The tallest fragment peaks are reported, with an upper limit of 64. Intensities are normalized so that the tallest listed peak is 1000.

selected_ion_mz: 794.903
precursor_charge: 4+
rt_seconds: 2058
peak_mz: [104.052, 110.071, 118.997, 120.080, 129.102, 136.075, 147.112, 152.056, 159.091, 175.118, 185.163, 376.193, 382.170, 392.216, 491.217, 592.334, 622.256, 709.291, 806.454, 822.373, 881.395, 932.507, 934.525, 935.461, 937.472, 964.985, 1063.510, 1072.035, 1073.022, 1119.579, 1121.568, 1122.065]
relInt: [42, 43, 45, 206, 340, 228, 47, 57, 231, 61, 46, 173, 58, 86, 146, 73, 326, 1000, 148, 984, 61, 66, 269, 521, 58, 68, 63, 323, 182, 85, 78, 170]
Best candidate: KVLYDAEISQIHQSVTDTNVILSMDNSR
Estimated confidence: 0.90
Modifications: none | Formula: C135H222N38O48S | Bond coverage: 9 of 27 | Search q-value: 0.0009 | Protein match: Keratin, type II cytoskeletal 2 epidermal (KRT2, P35908) | Cleavage: one end was not made by the enzyme | Residues whose order the peaks leave open: K1-I8, S9-N19, N26-S27
Ion assignments: 104.052 -> M immonium; 110.071 -> H immonium; 136.075 -> Y immonium; 175.118 -> y1; 376.193 -> y3; 491.217 -> y4; 622.256 -> y5; 709.291 -> y6; 822.373 -> y7; 932.507 -> b8; 935.461 -> y8; 1063.510 -> b19-NH3^2+; 1072.035 -> b19^2+; 1121.568 -> b20^2+; 1122.065 -> b20^2+ iso1

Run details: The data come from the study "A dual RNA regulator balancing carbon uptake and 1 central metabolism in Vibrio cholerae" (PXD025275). Origin (species): Vibrio cholerae O1 biovar El Tor str. N16961. Sample conditions: material: cell lysate immunoprecipitate; genotype: wild type with SPA-tagged vcdP over-expression plasmid; treatment: anti-FLAG pull-down; medium: LB; time: mid-log phase. Digestion: trypsin. Instrument: Q Exactive Plus, HCD.